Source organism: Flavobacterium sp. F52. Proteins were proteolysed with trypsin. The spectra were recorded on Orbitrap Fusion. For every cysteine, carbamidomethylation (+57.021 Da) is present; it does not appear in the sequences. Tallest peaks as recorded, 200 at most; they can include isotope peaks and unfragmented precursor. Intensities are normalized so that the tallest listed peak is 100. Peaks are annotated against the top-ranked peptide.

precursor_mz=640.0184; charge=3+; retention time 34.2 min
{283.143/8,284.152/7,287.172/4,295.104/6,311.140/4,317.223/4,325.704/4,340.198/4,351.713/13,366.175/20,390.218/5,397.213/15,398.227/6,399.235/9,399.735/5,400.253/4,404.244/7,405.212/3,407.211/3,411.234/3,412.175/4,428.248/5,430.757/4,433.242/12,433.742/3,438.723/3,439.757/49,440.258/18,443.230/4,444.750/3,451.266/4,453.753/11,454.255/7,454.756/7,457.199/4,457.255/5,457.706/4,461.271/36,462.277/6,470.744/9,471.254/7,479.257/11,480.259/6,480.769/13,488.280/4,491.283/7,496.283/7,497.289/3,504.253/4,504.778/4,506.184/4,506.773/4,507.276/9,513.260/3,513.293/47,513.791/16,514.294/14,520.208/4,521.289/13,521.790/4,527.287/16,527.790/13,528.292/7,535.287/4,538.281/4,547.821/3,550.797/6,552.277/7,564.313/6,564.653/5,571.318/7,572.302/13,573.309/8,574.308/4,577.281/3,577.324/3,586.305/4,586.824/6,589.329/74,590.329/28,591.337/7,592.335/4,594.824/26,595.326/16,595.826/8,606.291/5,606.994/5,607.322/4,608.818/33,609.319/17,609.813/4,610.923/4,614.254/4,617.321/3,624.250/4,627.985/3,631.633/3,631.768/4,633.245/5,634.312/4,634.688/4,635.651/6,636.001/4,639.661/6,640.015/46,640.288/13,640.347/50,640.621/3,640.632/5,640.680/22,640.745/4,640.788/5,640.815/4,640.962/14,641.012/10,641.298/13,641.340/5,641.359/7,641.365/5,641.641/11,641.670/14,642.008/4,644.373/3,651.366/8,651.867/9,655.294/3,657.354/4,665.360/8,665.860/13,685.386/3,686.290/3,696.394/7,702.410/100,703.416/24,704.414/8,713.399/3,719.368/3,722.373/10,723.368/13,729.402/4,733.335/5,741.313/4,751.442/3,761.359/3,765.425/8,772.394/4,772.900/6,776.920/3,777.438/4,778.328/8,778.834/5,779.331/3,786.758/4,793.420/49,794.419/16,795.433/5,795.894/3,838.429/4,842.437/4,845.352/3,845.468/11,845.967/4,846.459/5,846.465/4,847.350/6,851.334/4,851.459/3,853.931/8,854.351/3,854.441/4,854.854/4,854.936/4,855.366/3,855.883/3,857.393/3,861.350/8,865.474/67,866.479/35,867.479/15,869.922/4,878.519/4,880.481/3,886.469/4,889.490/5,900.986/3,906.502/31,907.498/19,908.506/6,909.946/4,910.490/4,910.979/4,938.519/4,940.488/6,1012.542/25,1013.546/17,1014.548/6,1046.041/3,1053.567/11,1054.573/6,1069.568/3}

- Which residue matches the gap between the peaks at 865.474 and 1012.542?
  The distance between the peaks is 147.068, which fits the residue mass of phenylalanine (F), 147.068.

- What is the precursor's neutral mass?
  With 1.00728 as the proton mass, (m/z − 1.00728) × 3 = 1917.033 Da.

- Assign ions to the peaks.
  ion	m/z
y4	404.24
y5 +G	461.27
y6 +Q	589.33
y7 +L	702.41
y7(2+)	351.71
y8 +Y	865.47
y8(2+)	433.24
y9 +F	1012.54
y9(2+)	506.77
y15(2+)	845.47
y16(3+) +E	606.99
b3 +VEH	366.18
b4 +I	479.26
b6 +KD	722.37
b7 +A	793.42
b7(2+)	397.21
b8 +I	906.50
b8(2+)	453.75
b9 +F	1053.57
b9(2+)	527.29
b10(2+) +Y	608.82
b11(2+) +L	665.36
b16(2+)	886.47
y6-H2O	571.32
y6-NH3	572.30
y7-NH3	685.39
y16-H2O(2+)	900.99
b8-H2O(2+)	444.75
a4	451.27
a7	765.43
precursor(3+)	640.02
internal FY-CO	283.14
internal FY	311.14
internal YLQ	405.21
internal IKDA	428.25
internal FYLQ	552.28
y8(2+) iso1	433.74
b8(2+) iso1	454.26
b8(2+) iso2	454.76
y5 iso1	462.28
b4 iso1	480.26
b9(2+) iso1	527.79
b9(2+) iso2	528.29
y6-NH3 iso1	573.31
y6-NH3 iso2	574.31
y6 iso1	590.33
y6 iso2	591.34
y6 iso3	592.34
b10(2+) iso1	609.32
precursor(3+) iso1	640.35
precursor(3+) iso2	640.68
b11(2+) iso1	665.86
y7 iso1	703.42
y7 iso2	704.41
b7 iso1	794.42
y15(2+) iso1	845.97
y15(2+) iso2	846.47
y8 iso1	866.48
y8 iso2	867.48
b8 iso1	907.50
b8 iso2	908.51
y9 iso1	1013.55
y9 iso2	1014.55
b9 iso1	1054.57

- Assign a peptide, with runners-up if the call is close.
  VEHIKDAIFYLQGSGIK - high